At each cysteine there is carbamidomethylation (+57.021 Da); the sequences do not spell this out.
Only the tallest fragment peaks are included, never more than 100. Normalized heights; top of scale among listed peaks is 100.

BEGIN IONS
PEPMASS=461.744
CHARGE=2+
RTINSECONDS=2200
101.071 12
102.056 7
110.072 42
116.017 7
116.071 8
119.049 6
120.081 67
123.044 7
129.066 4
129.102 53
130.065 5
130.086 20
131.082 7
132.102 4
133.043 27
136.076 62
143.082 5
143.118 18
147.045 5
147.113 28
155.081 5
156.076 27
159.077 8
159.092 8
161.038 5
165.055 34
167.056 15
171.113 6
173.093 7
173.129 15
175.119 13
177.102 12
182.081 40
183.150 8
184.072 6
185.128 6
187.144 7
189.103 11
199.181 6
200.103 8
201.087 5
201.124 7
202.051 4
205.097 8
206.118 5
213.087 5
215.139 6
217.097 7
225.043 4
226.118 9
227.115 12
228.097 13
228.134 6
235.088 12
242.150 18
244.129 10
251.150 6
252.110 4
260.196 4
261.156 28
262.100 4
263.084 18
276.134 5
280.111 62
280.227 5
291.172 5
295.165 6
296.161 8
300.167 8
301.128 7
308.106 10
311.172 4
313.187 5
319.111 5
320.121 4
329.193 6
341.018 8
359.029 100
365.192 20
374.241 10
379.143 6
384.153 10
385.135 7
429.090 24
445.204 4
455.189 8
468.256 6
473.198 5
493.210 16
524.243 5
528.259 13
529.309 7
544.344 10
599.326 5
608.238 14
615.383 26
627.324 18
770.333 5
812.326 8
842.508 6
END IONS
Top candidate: CFAGLLNK 98%
Mods: only the fixed ones | Elemental formula: C41H67N11O11S | Explained intensity: 29% | Backbone bonds with an ion: 5 of 7 | Organism: Homo sapiens | Observed mass: 921.473 Da
Peak labels: imm F (120.08), y1-H2O (129.10), y1-NH3 (130.09), a1 (133.04), y1 (147.11), int AGL (242.15), y2-NH3 (244.13), y2 (261.16), int FAG (276.13), a2 (280.11), b2 (308.11), y3 (374.24), b3 (379.14), y5 (544.34), y6 (615.38)

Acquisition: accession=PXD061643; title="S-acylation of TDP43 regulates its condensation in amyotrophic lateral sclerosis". Organism(s): Homo sapiens. Experimental condition: strain: SH-SY5Y; material: cells; genotype: TurboID-TDP43 wild type; extract: streptavidin pull-down. Digestion: trypsin. Spectra were acquired by HCD fragmentation; the instrument was Q Exactive.